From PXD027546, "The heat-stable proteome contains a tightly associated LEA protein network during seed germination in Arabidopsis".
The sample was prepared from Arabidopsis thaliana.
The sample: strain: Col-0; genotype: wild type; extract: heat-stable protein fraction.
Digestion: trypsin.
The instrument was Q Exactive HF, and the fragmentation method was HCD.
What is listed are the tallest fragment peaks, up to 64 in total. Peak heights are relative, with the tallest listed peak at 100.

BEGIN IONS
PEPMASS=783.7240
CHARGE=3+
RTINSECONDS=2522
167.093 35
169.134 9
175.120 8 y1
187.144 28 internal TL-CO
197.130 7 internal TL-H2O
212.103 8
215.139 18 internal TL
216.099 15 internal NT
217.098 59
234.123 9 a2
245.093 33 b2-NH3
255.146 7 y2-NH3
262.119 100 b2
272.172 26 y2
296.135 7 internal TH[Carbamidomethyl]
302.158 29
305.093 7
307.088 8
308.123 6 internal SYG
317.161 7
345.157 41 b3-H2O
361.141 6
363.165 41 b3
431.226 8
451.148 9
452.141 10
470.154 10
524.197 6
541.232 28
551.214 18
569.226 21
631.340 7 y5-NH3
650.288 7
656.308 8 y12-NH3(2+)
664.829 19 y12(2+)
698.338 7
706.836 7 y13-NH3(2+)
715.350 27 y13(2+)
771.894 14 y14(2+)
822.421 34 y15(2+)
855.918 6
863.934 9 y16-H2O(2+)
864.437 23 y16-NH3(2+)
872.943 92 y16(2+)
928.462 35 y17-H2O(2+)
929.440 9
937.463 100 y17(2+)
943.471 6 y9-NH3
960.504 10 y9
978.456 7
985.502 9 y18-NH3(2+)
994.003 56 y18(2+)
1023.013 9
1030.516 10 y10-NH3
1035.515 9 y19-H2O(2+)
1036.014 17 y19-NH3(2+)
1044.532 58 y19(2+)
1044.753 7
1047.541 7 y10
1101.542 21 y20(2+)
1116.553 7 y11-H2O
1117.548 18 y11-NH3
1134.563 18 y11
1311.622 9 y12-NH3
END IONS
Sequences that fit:
- FNTLETTLTH[Carbamidomethyl]SSGPASYGRPR (confidence 90%)
Elemental formula: C101H157N31O34
Calculated monoisotopic mass: 2348.1509 Da
Precursor error: -0.3 ppm
Backbone bonds with an ion: 14 of 20
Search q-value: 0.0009